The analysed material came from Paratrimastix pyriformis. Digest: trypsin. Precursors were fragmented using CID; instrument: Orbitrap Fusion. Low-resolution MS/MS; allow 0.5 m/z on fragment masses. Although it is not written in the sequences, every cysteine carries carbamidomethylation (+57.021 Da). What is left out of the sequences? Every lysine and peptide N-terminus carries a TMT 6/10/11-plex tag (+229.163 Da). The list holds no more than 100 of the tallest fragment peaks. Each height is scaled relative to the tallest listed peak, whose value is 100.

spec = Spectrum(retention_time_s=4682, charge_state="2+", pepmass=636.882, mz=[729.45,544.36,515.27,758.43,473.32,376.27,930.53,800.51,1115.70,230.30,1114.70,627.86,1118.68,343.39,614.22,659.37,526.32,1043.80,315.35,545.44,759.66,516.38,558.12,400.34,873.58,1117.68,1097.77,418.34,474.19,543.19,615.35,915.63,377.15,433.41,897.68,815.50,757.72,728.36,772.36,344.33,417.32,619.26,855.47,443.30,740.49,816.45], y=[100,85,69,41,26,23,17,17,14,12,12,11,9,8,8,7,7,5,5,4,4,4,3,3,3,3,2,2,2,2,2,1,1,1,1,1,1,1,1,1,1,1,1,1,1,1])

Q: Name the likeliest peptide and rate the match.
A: IGDVDAPK - 0.99

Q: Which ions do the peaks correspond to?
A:
315.35,a1
343.39,b1
376.27,y1
377.15,y1 isotope
400.34,b2
473.32,y2
474.19,y2 isotope
515.27,b3
516.38,b3 isotope
526.32,y3-18
544.36,y3
545.44,y3 isotope
614.22,b4
615.35,b4 isotope
627.86,p-18^2+
659.37,y4
729.45,b5
740.49,y5-18
758.43,y5
800.51,b6
873.58,y6
930.53,y7